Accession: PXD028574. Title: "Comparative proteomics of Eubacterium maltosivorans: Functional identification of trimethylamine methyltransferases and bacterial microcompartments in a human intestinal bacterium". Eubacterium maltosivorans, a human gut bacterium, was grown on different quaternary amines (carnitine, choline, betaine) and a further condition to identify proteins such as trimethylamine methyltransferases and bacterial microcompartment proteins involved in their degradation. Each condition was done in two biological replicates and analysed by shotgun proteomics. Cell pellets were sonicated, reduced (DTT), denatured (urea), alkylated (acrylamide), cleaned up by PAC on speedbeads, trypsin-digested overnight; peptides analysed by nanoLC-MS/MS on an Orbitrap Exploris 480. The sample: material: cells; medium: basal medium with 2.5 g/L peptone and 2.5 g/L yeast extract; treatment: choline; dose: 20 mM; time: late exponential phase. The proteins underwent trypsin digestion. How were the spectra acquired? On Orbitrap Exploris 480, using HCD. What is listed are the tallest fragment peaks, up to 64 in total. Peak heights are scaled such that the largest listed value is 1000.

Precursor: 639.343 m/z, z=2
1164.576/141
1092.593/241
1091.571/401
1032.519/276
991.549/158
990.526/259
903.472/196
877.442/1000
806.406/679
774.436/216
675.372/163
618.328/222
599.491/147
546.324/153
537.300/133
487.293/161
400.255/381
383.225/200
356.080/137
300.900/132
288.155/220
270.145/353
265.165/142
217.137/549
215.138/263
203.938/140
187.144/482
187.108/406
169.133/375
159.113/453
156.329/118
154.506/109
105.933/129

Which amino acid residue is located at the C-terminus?
Lysine (K).

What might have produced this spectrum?
SVTIASTMSPGVK
Assignment confidence: confident, 99%

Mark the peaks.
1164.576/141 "none"
1092.593/241 "none"
1091.571/401 "y11"
1032.519/276 "none"
991.549/158 "none"
990.526/259 "y10"
903.472/196 "none"
877.442/1000 "y9"
806.406/679 "y8"
774.436/216 "none"
675.372/163 "none"
618.328/222 "y6"
599.491/147 "none"
546.324/153 "none"
537.300/133 "none"
487.293/161 "none"
400.255/381 "y4"
383.225/200 "b4-H2O"
356.080/137 "none"
300.900/132 "none"
288.155/220 "b3"
270.145/353 "b3-H2O"
265.165/142 "none"
217.137/549 "none"
215.138/263 "internal TI"
203.938/140 "none"
187.144/482 "internal TI-CO"
187.108/406 "b2"
169.133/375 "none"
159.113/453 "a2"
156.329/118 "none"
154.506/109 "none"
105.933/129 "none"

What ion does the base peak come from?
m/z 877.442 is labelled y9, which refers to the last 9 residues (ASTMSPGVK), charge 1+.

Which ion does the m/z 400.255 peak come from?
m/z 400.255 is labelled y4, which refers to the last 4 residues (PGVK), charge 1+.